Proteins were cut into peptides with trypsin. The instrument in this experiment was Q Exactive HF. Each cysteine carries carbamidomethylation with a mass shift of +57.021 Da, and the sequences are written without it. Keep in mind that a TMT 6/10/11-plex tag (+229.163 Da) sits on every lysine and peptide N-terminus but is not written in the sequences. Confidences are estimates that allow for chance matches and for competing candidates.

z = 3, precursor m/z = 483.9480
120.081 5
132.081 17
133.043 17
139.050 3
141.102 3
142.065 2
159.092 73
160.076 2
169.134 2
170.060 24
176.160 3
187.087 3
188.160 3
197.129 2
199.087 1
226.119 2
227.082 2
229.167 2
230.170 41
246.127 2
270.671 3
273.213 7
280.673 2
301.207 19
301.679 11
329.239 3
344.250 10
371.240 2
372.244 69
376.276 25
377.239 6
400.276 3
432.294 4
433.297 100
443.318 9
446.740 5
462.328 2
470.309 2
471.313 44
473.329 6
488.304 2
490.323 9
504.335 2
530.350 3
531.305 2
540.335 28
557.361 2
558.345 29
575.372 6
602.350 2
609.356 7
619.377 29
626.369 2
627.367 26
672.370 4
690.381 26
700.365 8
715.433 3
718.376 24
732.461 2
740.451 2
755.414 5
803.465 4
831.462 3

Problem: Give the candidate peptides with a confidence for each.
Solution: AAVSCLWGK (99%)

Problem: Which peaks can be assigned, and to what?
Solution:
- imm C(cam), 133.04
- imm W, 159.09
- intact tag, 230.17
- a1, 273.21
- b1, 301.21
- y3-NH3²⁺, 301.68
- a2, 344.25
- b2, 372.24
- y1, 376.28
- y2, 433.30
- a3, 443.32
- b3, 471.31
- a4, 530.35
- b4-H2O, 540.34
- b4, 558.35
- y3-NH3, 602.35
- y3, 619.38
- a5, 690.38
- b5-H2O, 700.37
- y4-NH3, 715.43
- b5, 718.38
- y4, 732.46
- a6, 803.47
- b6, 831.46

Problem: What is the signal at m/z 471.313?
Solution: m/z 471.313 is identified as b3, representing the first 3 residues (AAV), charge 1+.

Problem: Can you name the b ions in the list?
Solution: b1, b2, b3, b4, b5 and b6.

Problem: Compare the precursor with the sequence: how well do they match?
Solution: Against the calculated m/z of 483.9478, the error is +0.4 ppm.

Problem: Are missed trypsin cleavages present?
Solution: Zero missed sites.